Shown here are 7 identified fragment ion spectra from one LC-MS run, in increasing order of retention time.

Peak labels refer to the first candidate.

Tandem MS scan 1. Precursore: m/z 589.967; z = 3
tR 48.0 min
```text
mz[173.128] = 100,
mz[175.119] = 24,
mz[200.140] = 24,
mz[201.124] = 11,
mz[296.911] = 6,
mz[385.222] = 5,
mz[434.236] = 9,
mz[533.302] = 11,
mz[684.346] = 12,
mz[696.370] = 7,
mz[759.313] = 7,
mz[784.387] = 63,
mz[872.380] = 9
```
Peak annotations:
175.119: y1
434.236: y4
533.302: y5
696.370: y6
684.346: y12²⁺
784.387: y14²⁺
201.124: b2
173.128: a2
First choice: TVAEGREDTLYVGTTR (confidence 0.90)
Matched intensity: 82% | Backbone bonds with an ion: 6 of 15 | Protein match: EMAP like 2 (EML2, A0A3Q2HLR8) | Measured neutral mass: 1766.879 Da | Residues whose order the peaks leave open: T1-V2, A3-E4, G5-L10, G13-T15

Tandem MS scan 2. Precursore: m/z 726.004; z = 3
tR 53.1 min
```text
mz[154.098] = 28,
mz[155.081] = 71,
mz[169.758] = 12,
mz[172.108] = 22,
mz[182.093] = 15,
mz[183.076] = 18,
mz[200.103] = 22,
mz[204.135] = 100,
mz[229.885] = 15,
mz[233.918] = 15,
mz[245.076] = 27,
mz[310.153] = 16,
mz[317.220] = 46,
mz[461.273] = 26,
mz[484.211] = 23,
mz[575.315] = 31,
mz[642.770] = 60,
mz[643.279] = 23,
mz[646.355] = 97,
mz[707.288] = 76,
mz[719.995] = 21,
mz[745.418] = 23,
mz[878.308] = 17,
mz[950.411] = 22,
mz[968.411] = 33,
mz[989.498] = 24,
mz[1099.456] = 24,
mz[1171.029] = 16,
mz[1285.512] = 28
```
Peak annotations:
204.135: y2
317.220: y3
461.273: y5
575.315: y6
646.355: y7
745.418: y8
989.498: y10
200.103: b2
182.093: b2-H2O
183.076: b2-NH3
310.153: b3-H2O
968.411: b8-NH3
484.211: b8-H2O²⁺
1099.456: b9-NH3
1285.512: b11-NH3
642.770: b11-H2O²⁺
707.288: b12-H2O²⁺
172.108: a2
719.995: precursor-H2O³⁺
245.076: DE internal
First choice: QAQQERDEMADEVANGSLGK (confidence 0.90)
Matched intensity: 77% | Backbone bonds with an ion: 8 of 19 | Protein match: Myosin heavy chain 14 (MYH14, A0A9L0STC4) | Measured neutral mass: 2174.990 Da | Residues whose order the peaks leave open: Q1-A2, Q3-A10, D11-E12, G16-S17, G19-K20

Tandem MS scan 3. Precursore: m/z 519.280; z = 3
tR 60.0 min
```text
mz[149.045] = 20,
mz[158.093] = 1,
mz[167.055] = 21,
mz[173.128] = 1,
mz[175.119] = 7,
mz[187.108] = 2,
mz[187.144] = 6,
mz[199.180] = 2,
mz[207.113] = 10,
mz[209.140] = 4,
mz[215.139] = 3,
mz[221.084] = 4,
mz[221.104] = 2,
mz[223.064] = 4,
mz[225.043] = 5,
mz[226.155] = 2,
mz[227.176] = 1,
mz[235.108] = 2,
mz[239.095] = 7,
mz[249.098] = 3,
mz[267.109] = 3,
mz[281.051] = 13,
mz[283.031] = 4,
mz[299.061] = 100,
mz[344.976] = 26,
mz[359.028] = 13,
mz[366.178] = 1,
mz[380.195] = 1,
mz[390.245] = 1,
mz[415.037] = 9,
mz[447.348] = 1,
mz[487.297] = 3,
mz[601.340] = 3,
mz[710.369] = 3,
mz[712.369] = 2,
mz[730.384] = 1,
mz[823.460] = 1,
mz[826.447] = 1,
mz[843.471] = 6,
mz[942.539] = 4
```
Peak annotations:
175.119: y1
390.245: y3
487.297: y4
601.340: y5
730.384: y6
843.471: y7
942.539: y8
235.108: b2
826.447: b7
158.093: y1-NH3
712.369: y6-H2O
207.113: a2
First choice: SFIEHVLENPKSR (confidence 0.90)
Matched intensity: 14% | Backbone bonds with an ion: 8 of 12 | Protein match: Beta-1,3-galactosyl-O-glycosyl-glycoprotein beta-1,6-N-acetylglucosaminyltransferase 3 (GCNT3, F7A6K3) | Measured neutral mass: 1554.818 Da | Residues whose order the peaks leave open: S1-F2, I3-H5, K11-S12

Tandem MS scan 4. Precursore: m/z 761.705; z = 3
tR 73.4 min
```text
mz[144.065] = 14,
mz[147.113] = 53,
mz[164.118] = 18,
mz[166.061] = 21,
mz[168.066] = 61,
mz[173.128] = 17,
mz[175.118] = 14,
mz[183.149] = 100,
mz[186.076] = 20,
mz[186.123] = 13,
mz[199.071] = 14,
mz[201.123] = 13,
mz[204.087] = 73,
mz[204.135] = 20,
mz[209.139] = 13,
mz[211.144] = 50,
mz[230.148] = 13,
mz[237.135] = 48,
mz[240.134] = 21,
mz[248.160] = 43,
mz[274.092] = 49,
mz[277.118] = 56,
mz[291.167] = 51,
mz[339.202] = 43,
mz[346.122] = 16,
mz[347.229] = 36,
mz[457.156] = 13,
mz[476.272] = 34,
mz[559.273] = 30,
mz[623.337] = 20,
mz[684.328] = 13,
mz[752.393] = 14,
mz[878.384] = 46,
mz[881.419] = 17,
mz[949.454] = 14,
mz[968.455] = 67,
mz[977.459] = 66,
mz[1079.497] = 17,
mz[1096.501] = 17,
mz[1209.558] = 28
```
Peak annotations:
147.113: y1
248.160: y2
347.229: y3
476.272: y4
623.337: y5
752.393: y6
881.419: y7
968.455: y8
1096.501: y9
878.384: b8
977.459: b9
230.148: y2-H2O
1079.497: y9-NH3
949.454: a9
339.202: PLQ internal
346.122: SEE internal
First choice: AAFEKESDVPLQSEEFEVTK (confidence 0.99)
Matched intensity: 40% | Backbone bonds with an ion: 11 of 19 | Protein match: Myeloid derived growth factor (DPP9, A0A5F5Q248) | Measured neutral mass: 2282.093 Da | Residues whose order the peaks leave open: A1-D8, P10-L11

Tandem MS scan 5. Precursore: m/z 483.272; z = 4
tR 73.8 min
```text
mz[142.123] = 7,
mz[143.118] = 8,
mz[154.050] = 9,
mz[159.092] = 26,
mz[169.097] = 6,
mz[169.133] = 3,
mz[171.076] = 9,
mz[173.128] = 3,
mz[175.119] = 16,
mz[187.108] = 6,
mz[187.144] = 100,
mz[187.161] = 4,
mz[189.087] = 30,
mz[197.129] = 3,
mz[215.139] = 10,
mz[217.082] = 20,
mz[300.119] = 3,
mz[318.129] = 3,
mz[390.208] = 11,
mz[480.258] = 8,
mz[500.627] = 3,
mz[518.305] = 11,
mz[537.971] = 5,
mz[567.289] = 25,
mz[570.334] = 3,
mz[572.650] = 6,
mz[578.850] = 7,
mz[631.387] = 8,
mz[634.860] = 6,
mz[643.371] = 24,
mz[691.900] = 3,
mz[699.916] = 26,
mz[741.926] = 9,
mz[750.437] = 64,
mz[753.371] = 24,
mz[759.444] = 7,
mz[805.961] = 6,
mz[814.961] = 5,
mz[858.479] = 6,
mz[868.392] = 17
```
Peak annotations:
175.119: y1
390.208: y3
518.305: y4
631.387: y5
759.444: y6
578.850: y9²⁺
643.371: y10²⁺
699.916: y11²⁺
750.437: y12²⁺
500.627: y12³⁺
814.961: y13²⁺
858.479: y14²⁺
572.650: y14³⁺
215.139: b2
570.334: y9-NH3²⁺
634.860: y10-NH3²⁺
741.926: y12-NH3²⁺
805.961: y13-H2O²⁺
197.129: b2-H2O
187.144: a2
189.087: SE-CO internal
217.082: SE internal
300.119: SET-H2O internal
318.129: SET internal
First choice: TLSETIERLQQLKQSR (confidence 0.99)
Matched intensity: 70% | Backbone bonds with an ion: 11 of 15 | Protein match: threonine--tRNA ligase (TARS1, A0A9L0SZP2) | Measured neutral mass: 1929.059 Da | Residues whose order the peaks leave open: T1-L2, R8-Q10, Q14-S15

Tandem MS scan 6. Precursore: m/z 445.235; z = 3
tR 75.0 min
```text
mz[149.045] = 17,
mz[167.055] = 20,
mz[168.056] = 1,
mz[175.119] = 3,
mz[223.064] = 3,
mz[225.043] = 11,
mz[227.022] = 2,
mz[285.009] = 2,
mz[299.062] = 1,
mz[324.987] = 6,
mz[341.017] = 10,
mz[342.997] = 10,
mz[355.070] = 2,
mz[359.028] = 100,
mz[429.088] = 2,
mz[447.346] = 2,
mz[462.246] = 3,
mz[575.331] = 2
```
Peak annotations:
175.119: y1
462.246: y3
575.331: y4
First choice: AKEALDMLTWR (confidence 0.90)
Matched intensity: 4% | Backbone bonds with an ion: 3 of 10 | Protein match: CD109 antigen (CD109, A0A3Q2H3X2) | Measured neutral mass: 1332.683 Da | Residues whose order the peaks leave open: A1-M7, T9-W10

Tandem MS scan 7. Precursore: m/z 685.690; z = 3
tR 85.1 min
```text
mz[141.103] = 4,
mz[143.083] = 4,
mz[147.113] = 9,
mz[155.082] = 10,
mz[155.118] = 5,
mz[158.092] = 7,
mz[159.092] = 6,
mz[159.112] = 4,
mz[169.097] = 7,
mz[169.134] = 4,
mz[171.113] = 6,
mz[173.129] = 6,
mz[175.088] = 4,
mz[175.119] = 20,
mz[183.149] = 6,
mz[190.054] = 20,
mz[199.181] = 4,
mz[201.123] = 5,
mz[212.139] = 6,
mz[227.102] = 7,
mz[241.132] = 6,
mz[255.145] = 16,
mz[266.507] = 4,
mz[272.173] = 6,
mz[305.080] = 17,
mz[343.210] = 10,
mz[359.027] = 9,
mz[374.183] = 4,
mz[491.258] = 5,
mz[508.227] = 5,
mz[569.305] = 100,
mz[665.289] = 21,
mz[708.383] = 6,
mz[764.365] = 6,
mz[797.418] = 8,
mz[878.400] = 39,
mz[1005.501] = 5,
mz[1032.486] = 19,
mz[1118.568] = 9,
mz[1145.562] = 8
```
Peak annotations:
175.119: y1
272.173: y2
343.210: y3
569.305: y5
797.418: y7
665.289: b5
764.365: b6
878.400: b7
1032.486: b9
1145.562: b10
158.092: y1-NH3
255.145: y2-NH3
241.132: b2-NH3
508.227: b9-NH3²⁺
141.103: AP-CO internal
155.082: PG internal
169.097: AP internal
171.113: GL internal
227.102: PE internal
First choice: TRYEDVNPGLLLDPEAPR (confidence 0.99)
Matched intensity: 68% | Backbone bonds with an ion: 10 of 17 | Protein match: Multiple inositol polyphosphate phosphatase 1 (MINPP1, A0A9L0TIY7) | Measured neutral mass: 2054.048 Da | Residues whose order the peaks leave open: T1-D5, P8-G9, L12-D13, P14-E15

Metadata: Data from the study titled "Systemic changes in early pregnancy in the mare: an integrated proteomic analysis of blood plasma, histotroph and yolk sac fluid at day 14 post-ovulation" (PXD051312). This one is from Equus caballus. Proteins were subjected to digestion with trypsin. Fragmentation was carried out by HCD.